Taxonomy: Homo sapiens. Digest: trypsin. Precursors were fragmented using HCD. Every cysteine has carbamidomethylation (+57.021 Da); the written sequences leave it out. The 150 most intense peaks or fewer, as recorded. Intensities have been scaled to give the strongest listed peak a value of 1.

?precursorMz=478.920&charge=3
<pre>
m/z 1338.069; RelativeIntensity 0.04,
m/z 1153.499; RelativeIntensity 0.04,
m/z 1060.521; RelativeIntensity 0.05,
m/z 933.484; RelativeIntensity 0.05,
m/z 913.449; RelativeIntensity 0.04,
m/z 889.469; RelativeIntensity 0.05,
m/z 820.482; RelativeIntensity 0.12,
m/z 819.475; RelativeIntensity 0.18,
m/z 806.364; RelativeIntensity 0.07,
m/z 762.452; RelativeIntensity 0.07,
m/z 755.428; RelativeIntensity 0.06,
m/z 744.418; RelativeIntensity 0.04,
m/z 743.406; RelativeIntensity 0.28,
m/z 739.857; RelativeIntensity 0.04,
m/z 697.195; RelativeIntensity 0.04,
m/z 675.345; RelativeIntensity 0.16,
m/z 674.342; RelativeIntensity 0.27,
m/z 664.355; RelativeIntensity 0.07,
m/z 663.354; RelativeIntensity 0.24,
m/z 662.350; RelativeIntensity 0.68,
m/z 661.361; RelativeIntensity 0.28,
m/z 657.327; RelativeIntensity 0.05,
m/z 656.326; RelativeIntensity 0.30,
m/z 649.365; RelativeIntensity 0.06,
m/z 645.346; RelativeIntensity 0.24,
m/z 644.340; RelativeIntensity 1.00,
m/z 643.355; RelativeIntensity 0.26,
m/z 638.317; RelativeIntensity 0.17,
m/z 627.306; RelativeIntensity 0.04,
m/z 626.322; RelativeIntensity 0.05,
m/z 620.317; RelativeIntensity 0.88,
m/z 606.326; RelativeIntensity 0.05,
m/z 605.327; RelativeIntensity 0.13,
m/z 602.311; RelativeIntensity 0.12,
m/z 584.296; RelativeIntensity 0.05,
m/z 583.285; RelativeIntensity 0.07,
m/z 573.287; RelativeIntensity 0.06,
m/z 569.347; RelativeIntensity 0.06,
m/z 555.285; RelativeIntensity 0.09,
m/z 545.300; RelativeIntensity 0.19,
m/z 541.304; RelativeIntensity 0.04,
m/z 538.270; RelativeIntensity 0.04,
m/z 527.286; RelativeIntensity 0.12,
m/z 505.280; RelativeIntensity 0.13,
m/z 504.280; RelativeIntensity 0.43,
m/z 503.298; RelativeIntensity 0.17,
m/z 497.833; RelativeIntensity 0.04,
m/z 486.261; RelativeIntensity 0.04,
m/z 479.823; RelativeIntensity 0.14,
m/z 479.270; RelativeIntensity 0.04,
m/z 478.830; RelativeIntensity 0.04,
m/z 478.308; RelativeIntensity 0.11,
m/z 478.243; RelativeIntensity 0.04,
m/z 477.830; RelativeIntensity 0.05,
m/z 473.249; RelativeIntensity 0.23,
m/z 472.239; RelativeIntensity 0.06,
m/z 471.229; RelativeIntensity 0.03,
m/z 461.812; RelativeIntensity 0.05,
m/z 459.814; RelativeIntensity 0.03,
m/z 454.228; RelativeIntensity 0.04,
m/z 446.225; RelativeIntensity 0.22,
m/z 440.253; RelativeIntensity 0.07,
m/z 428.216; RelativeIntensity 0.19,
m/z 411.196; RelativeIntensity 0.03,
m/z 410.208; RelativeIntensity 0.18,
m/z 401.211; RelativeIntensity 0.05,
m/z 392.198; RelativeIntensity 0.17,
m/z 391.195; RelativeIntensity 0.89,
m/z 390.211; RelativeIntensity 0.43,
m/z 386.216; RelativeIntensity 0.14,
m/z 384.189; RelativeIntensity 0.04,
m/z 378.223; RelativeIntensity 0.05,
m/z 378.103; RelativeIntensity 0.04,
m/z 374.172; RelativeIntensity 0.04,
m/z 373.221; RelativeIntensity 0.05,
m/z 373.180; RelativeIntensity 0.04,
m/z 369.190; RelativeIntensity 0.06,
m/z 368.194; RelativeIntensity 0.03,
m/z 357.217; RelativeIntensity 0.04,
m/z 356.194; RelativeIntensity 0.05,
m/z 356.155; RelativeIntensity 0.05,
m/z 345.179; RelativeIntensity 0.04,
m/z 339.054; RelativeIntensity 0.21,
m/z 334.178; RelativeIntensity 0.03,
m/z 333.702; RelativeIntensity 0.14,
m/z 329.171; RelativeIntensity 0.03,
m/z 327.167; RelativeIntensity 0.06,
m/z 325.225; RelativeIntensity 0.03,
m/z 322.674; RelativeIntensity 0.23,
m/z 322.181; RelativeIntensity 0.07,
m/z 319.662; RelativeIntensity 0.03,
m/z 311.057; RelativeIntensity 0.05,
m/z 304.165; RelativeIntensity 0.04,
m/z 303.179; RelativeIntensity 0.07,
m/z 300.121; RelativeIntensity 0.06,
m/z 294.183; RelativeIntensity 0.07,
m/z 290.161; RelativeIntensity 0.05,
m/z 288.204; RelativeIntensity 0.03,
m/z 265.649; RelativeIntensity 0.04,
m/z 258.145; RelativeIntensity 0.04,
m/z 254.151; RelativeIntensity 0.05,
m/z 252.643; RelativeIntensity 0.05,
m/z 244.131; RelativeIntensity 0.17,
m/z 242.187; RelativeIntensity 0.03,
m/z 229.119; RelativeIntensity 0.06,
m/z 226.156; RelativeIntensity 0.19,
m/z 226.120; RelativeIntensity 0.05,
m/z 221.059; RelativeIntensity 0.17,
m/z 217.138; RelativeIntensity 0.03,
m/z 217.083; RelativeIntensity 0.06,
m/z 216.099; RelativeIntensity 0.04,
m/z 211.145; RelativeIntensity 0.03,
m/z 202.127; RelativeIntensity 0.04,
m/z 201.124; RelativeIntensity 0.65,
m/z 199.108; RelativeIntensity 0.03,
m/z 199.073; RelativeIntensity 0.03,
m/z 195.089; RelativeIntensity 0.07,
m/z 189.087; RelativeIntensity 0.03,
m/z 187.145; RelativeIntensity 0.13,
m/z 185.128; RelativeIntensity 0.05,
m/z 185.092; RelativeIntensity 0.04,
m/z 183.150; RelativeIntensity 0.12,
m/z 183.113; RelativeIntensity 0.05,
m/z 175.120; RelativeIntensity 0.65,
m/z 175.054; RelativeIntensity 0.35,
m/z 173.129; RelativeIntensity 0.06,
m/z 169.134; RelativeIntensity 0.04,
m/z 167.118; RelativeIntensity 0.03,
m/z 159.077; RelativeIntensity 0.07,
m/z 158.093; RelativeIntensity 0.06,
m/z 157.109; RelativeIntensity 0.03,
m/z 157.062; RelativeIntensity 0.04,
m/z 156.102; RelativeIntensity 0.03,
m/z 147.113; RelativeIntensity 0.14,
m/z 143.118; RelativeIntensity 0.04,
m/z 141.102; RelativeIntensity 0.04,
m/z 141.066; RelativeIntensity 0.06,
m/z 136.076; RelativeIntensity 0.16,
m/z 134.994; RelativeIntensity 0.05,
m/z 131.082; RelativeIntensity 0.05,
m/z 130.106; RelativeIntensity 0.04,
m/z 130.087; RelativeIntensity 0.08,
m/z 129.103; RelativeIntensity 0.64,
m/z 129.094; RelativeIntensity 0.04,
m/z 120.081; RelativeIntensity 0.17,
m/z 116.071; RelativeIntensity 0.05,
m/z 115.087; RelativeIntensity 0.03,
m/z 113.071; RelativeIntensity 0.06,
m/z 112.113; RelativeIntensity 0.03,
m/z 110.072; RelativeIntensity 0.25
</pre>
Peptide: DIKDTTVGTLSQ[Deamidated]R
Match confidence: 99%
PTMs: deamidation on Q12 | Chemical formula: C59H103N17O24 | Cleavages seen: 11 of 12 | Source protein: 26S proteasome non-ATPase regulatory subunit 7 (PSMD7, P51665) | Position in protein: 178-190 | Protein's organism: Homo sapiens | Precursor neutral mass: 1433.738 Da | Residues whose order the peaks leave open: D1-I2
Fragment matches: internal-GT-CO 131.082 | internal-GT-H2O 141.066 | y1-H2O 157.109 | y1-NH3 158.093 | internal-GT 159.077 | y1 175.120 | internal-DT-CO 189.087 | internal-DT-H2O 199.073 | a2 201.124 | a2 M+1 202.127 | internal-DT 217.083 | b2 229.119 | internal-IK 242.187 | y4-NH3²⁺ 244.131 | y4²⁺ 252.643 | internal-TVG 258.145 | y2 304.165 | y6-H2O²⁺ 322.674 | internal-KDT-H2O 327.167 | internal-KDT 345.179 | b3 357.217 | y3-H2O 373.180 | y3-NH3 374.172 | y3 391.195 | y3 M+1 392.198 | internal-KDTT 446.225 | b4-H2O 454.228 | b4 472.239 | p-NH3³⁺ 473.249 | y4-H2O 486.261 | y4 504.280 | y4 M+1 505.280 | b5-H2O 555.285 | b5 573.287 | y5 605.327 | y5 M+1 606.326 | y6-H2O 644.340 | y6-H2O M+1 645.346 | b6-H2O 656.326 | b6-H2O M+1 657.327 | y6 662.350 | y6 M+1 663.354 | y6 M+2 664.355 | b6 674.342 | b6 M+1 675.345 | y7-H2O 743.406 | y10-H2O 1060.521